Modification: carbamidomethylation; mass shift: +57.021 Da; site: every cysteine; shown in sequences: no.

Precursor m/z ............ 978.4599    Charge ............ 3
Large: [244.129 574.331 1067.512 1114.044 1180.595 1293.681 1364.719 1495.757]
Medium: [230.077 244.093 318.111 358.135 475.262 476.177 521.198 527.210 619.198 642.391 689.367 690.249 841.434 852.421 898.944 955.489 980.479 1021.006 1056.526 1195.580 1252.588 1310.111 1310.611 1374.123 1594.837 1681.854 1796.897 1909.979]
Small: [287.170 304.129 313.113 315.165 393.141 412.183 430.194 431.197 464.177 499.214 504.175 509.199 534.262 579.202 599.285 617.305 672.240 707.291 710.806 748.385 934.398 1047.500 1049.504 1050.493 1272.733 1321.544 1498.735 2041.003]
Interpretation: SVGADNYDAMLDSVMALISQYDVGRDK
Confidence in the match: firm
Formula: C124H197N33O45S2
Theoretical neutral mass: 2932.3583 Da
Precursor error: -0.1 ppm
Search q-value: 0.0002
Observed mass: 2932.358 Da
Residues whose order the peaks leave open: S1-V2, G24-K27
Labelled peaks: int. DN at 230.077, int. GAD at 244.093, b(3) at 244.129, a(4) at 287.170, b(4) at 315.165, int. DAM at 318.111, int. GADN at 358.135, int. DNY at 393.141, b(5)-H2O at 412.183, b(5) at 430.194, int. DAML at 431.197, int. ADNY at 464.177, y(4) at 475.262, b(6)-NH3 at 527.210, y(9) 2+ at 534.262, y(5) at 574.331, y(6) at 689.367, b(7) at 707.291, y(13) 2+ at 748.385, y(15) 2+ at 841.434, y(7) at 852.421, y(16) 2+ at 898.944, y(17) 2+ at 955.489, y(8) at 980.479, y(18) 2+ at 1021.006, y(9)-H2O at 1049.504, y(9)-NH3 at 1050.493, y(19) 2+ at 1056.526, y(9) at 1067.512, y(20) 2+ at 1114.044, y(10) at 1180.595, y(21) 2+ at 1195.580, y(22) 2+ at 1252.588, y(11) at 1293.681, y(23) 2+ at 1310.111, y(23) 2+ iso1 at 1310.611, b(13)-H2O at 1321.544, y(12) at 1364.719, y(25) 2+ at 1374.123, y(13) at 1495.757, y(14) at 1594.837, y(15) at 1681.854, y(16) at 1796.897, y(17) at 1909.979, y(18) at 2041.003

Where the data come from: This one is from Pocillopora acuta. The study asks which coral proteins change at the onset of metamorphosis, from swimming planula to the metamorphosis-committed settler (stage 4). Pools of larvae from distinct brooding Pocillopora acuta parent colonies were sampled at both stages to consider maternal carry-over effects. The sample: material: whole larvae (pool of 10); time: planula larva. Digestion was done with trypsin. Mass spectrometer Q Exactive HF, fragmentation HCD.